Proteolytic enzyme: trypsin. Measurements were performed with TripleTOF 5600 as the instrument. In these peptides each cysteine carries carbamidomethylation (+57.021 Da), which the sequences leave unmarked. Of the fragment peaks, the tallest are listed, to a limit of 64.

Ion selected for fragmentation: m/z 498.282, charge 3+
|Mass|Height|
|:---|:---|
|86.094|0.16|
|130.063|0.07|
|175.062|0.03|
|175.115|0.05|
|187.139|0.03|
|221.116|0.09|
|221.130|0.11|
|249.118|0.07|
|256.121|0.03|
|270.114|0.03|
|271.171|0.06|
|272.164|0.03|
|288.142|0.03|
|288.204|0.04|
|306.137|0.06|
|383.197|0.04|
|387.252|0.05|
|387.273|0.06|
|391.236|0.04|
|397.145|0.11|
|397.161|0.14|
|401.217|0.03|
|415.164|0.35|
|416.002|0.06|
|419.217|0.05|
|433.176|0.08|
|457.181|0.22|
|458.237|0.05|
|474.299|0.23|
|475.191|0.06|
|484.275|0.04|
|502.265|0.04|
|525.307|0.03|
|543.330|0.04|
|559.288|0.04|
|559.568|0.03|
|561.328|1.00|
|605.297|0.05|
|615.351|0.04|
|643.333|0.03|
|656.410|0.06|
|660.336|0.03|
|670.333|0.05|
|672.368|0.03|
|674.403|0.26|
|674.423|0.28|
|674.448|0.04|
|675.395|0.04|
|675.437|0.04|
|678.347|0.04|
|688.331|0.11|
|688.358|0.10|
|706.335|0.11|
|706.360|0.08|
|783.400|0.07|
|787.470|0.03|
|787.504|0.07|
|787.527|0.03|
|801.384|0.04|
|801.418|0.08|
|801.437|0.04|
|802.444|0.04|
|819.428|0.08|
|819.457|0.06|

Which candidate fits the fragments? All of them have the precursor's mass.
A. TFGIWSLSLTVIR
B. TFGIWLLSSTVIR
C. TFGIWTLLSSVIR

(C)

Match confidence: very high
Assigned peaks:
561.328	y5
674.423	y6
474.299	y4
86.094	imm. L/I
221.130	a2
688.358	b6-H2O
706.360	b6
819.428	b7
787.504	y7
271.171	y2-NH3
656.410	y6-H2O
387.273	y3
605.297	b5
458.237	internal GIWT
543.330	y5-H2O
288.204	y2
801.437	b7-H2O
802.444	b7-H2O 13C
272.164	y5-H2O(2+)
401.217	b4-H2O